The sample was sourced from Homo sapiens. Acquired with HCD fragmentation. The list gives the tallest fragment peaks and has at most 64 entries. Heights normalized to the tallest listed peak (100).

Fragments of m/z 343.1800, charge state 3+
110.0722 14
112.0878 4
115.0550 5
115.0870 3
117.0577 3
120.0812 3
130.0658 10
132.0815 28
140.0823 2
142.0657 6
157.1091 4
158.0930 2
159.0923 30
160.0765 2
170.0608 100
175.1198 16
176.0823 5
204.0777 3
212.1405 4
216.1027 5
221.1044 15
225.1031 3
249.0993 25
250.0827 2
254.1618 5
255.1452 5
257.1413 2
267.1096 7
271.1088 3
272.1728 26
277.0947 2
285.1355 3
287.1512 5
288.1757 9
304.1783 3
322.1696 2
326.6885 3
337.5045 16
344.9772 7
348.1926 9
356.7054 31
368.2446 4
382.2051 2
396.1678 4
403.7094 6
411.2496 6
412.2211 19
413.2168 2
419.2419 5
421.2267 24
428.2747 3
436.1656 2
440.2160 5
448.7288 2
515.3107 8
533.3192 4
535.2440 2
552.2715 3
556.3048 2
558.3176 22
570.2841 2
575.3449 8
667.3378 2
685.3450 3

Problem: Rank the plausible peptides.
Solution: WEHFRPR (confidence 0.99)

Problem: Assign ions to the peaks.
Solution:
* 175.1198 = y1
* 272.1728 = y2
* 428.2747 = y3
* 575.3449 = y4
* 288.1757 = y4++
* 356.7054 = y5++
* 421.2267 = y6++
* 157.1091 = y1-H2O
* 158.0930 = y1-NH3
* 254.1618 = y2-H2O
* 255.1452 = y2-NH3
* 411.2496 = y3-NH3
* 558.3176 = y4-NH3
* 348.1926 = y5-NH3++
* 412.2211 = y6-H2O++
* 337.5045 = p-NH3+++
* 249.0993 = internal EH-H2O
* 257.1413 = internal HF-CO
* 267.1096 = internal EH
* 285.1355 = internal HF
* 304.1783 = internal FR
* 570.2841 = internal EHFR
* 110.0722 = Imm-H
* 112.0878 = Imm-R-NH3
* 120.0812 = Imm-F
* 159.0923 = Imm-W

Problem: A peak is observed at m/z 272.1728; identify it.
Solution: m/z 272.1728 represents y2, namely the last 2 residues (PR), charge 1+.

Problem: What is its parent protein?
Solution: Opioid growth factor receptor (OGFR, Q9NZT2), residues 275 to 281.

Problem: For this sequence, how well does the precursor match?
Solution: Error in ppm: +3.3 (calculated m/z 343.1789).